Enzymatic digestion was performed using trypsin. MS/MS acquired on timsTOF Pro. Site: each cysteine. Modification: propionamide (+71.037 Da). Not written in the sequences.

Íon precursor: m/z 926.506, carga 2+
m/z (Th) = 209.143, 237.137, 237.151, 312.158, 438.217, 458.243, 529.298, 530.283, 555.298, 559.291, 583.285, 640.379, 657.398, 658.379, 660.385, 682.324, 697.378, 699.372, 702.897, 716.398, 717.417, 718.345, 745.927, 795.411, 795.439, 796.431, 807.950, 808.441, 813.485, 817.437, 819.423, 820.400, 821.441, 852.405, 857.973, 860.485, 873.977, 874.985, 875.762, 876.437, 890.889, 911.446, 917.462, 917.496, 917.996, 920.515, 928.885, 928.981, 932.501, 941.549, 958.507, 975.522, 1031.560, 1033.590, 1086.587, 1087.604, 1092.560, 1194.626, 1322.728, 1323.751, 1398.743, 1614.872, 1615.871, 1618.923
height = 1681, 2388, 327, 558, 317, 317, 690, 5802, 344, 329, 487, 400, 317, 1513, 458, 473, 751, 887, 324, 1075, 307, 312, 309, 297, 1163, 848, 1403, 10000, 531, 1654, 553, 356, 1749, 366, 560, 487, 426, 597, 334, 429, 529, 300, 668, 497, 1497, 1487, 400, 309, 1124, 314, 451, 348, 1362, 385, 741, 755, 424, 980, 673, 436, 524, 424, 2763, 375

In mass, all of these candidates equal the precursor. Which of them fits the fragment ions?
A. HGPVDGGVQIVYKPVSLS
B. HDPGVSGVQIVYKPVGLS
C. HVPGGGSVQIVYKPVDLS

Pick C, HVPGGGSVQIVYKPVDLS. Matches among the b and y ions: 4 for A, 3 for B and 17 for C.

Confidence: confident
Fragment assignments: {"808.44": "y(16)++", "530.28": "y(5)", "1615.87": "y(16)", "237.14": "b(2)", "821.44": "y(7)", "209.14": "a(2)", "817.44": "b(16)++", "658.38": "y(6)", "918.00": "precursor-NH3++", "920.52": "y(8)", "1031.56": "b(11)", "932.50": "b(10)", "1194.63": "b(12)", "1322.73": "b(13)", "857.97": "y(17)++", "312.16": "internal PVD", "819.42": "b(9)", "917.50": "precursor-H2O++", "873.98": "b(17)++", "640.38": "y(6)-H2O", "1033.59": "y(9)", "702.90": "y(13)++", "458.24": "b(10)-NH3++"}